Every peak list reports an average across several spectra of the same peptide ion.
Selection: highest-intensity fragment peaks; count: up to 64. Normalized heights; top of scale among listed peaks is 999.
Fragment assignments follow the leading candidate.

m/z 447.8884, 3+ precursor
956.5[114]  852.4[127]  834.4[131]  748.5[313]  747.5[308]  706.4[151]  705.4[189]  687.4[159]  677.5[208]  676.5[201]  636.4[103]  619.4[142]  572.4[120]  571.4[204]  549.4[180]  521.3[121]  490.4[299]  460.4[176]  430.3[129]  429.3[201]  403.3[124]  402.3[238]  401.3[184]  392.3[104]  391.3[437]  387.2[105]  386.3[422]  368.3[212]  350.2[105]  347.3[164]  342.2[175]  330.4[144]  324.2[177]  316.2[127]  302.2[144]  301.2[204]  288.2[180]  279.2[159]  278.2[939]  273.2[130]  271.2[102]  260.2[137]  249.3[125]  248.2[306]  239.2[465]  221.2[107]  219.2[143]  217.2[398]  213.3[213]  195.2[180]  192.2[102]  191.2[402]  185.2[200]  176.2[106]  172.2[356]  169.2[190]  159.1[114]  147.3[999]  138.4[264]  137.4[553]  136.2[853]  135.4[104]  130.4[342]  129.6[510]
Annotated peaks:
- y1 +K, 147.3
- y2 +M, 278.2
- y3 +I, 391.3
- y4 +V, 490.4
- y5 +E, 619.4
- y8 +YSS, 956.5
- b3 +FTH, 386.3
- b4 +Y, 549.4
- b5 +S, 636.4
- b7 +SE, 852.4
- y2-H2O, 260.2
- b3-H2O, 368.3
- b6-H2O, 705.4
- b7-H2O, 834.4
- a2, 221.2
- a4, 521.3
- imm(Y), 136.2
- b3+i, 387.2
- y3+i, 392.3
Candidate: FTHYSSEVIMK
Confidence: almost certain, 99%
Chemical formula: C61H92N14O18S
Theoretical neutral mass: 1340.6435 Da
Share of listed intensity explained: 37%
Backbone bonds with an ion: 8 of 10
Stretches of unproven order: F1-H3

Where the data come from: Source organism: Zea mays. The data were collected using HCD fragmentation. The fragment scans are low resolution (about ±0.5 m/z).